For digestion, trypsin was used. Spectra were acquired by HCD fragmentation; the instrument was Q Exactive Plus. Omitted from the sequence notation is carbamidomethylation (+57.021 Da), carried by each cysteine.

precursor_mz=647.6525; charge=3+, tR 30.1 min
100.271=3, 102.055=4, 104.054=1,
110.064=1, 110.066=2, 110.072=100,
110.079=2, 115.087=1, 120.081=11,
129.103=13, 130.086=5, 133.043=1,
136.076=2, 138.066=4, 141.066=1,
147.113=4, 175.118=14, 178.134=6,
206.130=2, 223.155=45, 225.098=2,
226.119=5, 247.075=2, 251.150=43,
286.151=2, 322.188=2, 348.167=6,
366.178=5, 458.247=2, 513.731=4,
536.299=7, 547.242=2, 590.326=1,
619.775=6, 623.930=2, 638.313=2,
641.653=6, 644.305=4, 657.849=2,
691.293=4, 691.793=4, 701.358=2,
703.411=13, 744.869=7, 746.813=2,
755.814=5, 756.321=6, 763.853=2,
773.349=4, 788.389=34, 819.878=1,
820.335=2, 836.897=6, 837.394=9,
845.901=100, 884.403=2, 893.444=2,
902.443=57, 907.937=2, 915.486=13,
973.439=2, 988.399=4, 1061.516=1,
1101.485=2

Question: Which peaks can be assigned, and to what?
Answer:
mz,ion
175.118,y1+
590.326,y5+
703.411,y6+
915.486,y8+
458.247,y8++
536.299,y9++
657.849,y11++
701.358,y12++
744.869,y13++
788.389,y14++
845.901,y15++
902.443,y16++
251.150,b2+
366.178,b3+
513.731,b9++
619.775,b11++
819.878,b15++
286.151,y2-NH3+
836.897,y15-H2O++
837.394,y15-NH3++
893.444,y16-H2O++
348.167,b3-H2O+
223.155,a2+
641.653,parent-H2O+++
102.055,immonium E
110.072,immonium H

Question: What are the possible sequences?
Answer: HLDSSSNERPDISSIQR (prob. 0.99)

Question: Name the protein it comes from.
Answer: Cytosolic purine 5'-nucleotidase (NT5C2, P49902), residues 405 to 421.

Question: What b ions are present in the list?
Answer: b2, b3, b9, b11 and b15.

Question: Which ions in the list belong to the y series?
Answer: y1, y5, y6, y8, y9, y11, y12, y13, y14, y15 and y16.

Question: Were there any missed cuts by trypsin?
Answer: Missed sites: 0.